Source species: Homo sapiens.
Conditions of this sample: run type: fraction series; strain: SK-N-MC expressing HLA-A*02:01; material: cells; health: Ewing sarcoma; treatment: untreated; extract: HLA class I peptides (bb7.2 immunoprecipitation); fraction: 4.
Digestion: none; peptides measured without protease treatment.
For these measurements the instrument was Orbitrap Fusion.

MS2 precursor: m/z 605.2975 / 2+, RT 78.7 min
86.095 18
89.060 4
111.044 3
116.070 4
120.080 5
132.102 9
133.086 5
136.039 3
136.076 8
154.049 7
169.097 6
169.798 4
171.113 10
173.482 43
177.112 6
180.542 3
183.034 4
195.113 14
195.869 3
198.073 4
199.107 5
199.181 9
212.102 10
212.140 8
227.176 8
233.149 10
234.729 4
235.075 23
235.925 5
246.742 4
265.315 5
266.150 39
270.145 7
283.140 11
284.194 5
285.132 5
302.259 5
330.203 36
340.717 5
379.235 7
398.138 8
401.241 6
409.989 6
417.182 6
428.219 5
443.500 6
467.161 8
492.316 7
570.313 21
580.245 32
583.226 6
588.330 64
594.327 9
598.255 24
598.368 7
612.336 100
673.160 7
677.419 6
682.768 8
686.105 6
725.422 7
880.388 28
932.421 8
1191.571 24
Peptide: SM(ox)YSLPNAPTL - 0.99
Bond coverage: 8 of 10; Protein match: Tubulin polyglutamylase complex subunit 2 (TPGS2, Q68CL5); Residues: 108-118; Protein's organism: Homo sapiens
Peak labels:
86.095 18 imm. L/I
89.060 4 unknown
111.044 3 unknown
116.070 4 unknown
120.080 5 unknown
132.102 9 y1
133.086 5 unknown
136.039 3 unknown
136.076 8 imm. Y
154.049 7 unknown
169.097 6 int AP
169.798 4 unknown
171.113 10 int PT-28
173.482 43 unknown
177.112 6 unknown
180.542 3 unknown
183.034 4 unknown
195.113 14 unknown
195.869 3 unknown
198.073 4 unknown
199.107 5 int PT
199.181 9 unknown
212.102 10 int PN
212.140 8 unknown
227.176 8 unknown
233.149 10 y2
234.729 4 unknown
235.075 23 b2
235.925 5 unknown
246.742 4 unknown
265.315 5 unknown
266.150 39 unknown
270.145 7 int APT
283.140 11 int PNA
284.194 5 unknown
285.132 5 unknown
302.259 5 unknown
330.203 36 y3
340.717 5 unknown
379.235 7 unknown
398.138 8 b3
401.241 6 y4
409.989 6 unknown
417.182 6 unknown
428.219 5 unknown
443.500 6 unknown
467.161 8 b4-18
492.316 7 unknown
570.313 21 unknown
580.245 32 b5-18
583.226 6 unknown
588.330 64 unknown
594.327 9 y6-18
598.255 24 b5
598.368 7 unknown
612.336 100 y6
673.160 7 unknown
677.419 6 unknown
682.768 8 unknown
686.105 6 unknown
725.422 7 y7
880.388 28 b8
932.421 8 unknown
1191.571 24 unknown